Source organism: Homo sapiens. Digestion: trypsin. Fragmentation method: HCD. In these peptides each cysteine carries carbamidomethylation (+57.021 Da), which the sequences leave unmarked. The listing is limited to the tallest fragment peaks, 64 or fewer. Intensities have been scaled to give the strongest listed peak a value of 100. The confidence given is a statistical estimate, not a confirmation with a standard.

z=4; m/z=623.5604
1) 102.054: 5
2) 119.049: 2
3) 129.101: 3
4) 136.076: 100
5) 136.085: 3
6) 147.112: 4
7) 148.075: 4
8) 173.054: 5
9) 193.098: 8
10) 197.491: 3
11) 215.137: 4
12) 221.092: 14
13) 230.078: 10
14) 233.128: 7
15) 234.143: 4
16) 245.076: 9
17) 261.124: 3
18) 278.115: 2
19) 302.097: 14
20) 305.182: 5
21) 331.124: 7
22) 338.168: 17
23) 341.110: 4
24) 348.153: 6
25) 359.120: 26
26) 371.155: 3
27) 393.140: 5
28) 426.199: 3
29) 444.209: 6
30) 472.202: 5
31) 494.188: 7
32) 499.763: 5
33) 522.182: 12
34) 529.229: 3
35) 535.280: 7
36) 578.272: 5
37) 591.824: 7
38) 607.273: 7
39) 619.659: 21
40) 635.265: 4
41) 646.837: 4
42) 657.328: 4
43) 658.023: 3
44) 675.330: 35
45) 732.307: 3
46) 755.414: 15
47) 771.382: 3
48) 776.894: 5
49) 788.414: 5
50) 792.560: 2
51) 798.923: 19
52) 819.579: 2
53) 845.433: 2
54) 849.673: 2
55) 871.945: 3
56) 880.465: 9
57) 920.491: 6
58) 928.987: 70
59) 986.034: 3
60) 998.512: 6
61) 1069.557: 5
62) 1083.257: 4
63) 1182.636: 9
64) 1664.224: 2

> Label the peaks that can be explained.
ion	m/z
y1 +K	147.112
y2 +S	234.143
y3 +A	305.182
y6 +TGD	578.272
y7 +P	675.330
y7++	338.168
y8 +L	788.414
y14++	755.414
y15++ +S	798.923
y16++ +Y	880.465
y17++ +P	928.987
y17+++	619.659
b2 +YG	221.092
b3 +G	278.115
b4 +D	393.140
b5 +E	522.182
b6 +I	635.265
y1-H2O	129.101
y7-H2O	657.328
y8-NH3	771.382
y16-NH3++	871.945
a2	193.098
a5	494.188
a6	607.273
internal GD	173.054
internal GGD	230.078
internal PY-CO	233.128
internal DE	245.076
internal PY	261.124
internal GDE	302.097
internal GDAS	331.124
internal PYS	348.153
internal GGDE	359.120
internal PTGD	371.155
imm. E	102.054
imm. Y	136.076

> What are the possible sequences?
1) YGGDEIPYSPFRIHALPTGDASK | 99%

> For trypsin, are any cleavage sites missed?
Cleavage was missed after R12, for a total of 1.

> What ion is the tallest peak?
Identity of m/z 136.076: imm. Y - the immonium ion of tyrosine.

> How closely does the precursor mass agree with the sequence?
The error is -2.2 ppm, given a calculated m/z of 623.5618.

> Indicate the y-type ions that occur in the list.
y1, y2, y3, y6, y7, y8, y14, y15, y16 and y17.